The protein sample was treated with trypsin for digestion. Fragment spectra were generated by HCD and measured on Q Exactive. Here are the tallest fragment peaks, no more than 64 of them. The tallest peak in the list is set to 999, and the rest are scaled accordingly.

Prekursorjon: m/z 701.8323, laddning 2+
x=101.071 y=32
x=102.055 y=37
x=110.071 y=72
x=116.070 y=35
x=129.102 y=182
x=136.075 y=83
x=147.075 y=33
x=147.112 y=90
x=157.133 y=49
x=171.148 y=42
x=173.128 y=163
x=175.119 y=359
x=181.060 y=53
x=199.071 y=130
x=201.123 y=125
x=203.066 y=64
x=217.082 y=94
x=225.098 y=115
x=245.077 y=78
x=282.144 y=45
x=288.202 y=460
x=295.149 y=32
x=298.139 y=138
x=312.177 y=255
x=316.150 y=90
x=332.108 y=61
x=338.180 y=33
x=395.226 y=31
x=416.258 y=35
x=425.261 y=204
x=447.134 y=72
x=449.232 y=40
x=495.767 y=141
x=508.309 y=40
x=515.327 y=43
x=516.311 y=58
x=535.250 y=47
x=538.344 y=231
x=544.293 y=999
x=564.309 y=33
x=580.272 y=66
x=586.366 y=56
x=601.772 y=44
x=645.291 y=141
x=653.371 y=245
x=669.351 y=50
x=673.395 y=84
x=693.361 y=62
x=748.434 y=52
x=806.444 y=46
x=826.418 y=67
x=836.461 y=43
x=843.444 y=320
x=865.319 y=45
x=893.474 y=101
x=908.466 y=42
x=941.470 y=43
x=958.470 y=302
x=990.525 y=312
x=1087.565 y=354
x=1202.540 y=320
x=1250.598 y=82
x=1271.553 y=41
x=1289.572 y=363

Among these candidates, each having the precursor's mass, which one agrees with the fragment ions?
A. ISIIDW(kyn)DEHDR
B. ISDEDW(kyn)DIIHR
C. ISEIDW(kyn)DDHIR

B, that is, ISDEDW(kyn)DIIHR. Number of matched b and y ions: 6 for A, 14 for B and 8 for C.

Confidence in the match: 0.90
Peaks accounted for:
mz,ion
175.119,y1
312.177,y2
425.261,y3
538.344,y4
653.371,y5
843.444,y6
958.470,y7
1202.540,y9
601.772,y9^2+
1289.572,y10
645.291,y10^2+
201.123,b2
316.150,b3
865.319,b7
295.149,y2-17
826.418,y6-17
535.250,y8-18^2+
1271.553,y10-18
298.139,b3-18
173.128,a2
203.066,int SD
217.082,int DE-28
245.077,int DE
332.108,int SDE
447.134,int SDED
102.055,immonium E
110.071,immonium H